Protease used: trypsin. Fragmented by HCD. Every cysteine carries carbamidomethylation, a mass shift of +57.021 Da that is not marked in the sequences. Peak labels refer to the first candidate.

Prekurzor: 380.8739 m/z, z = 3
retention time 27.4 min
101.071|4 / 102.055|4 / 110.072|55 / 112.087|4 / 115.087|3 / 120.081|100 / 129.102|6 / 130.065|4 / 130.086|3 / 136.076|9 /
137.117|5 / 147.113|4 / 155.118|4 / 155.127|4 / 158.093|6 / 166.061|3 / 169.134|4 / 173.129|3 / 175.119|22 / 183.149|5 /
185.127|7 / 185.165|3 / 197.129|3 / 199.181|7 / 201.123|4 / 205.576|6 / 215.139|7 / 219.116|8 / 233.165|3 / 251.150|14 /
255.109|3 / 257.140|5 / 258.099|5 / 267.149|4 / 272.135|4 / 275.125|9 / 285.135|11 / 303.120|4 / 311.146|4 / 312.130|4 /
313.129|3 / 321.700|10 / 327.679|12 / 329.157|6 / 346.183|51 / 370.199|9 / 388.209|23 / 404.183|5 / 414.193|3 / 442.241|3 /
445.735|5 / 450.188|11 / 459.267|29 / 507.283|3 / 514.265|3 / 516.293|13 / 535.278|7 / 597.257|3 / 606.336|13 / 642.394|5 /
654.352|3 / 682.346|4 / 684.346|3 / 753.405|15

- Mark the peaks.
  175.119: y1, 346.183: y3, 459.267: y4, 606.336: y5, 753.405: y6, 445.735: y7(2+), 514.265: y8(2+), 251.150: b2, 388.209: b3, 535.278: b4, 682.346: b5, 158.093: y1-NH3, 272.135: y2-NH3, 329.157: y3-NH3, 442.241: y4-NH3, 370.199: b3-H2O, 507.283: a4, 654.352: a5, 257.140: internal-HF-CO, 275.125: internal-HH, 285.135: internal-HF, 110.072: Imm-H, 112.087: Imm-R-NH3, 120.081: Imm-F

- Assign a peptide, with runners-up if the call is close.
  #1 LHHFFIGNR [0.99]

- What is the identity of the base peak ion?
  At m/z 120.081 the ion is Imm-F, which denotes the immonium ion of phenylalanine.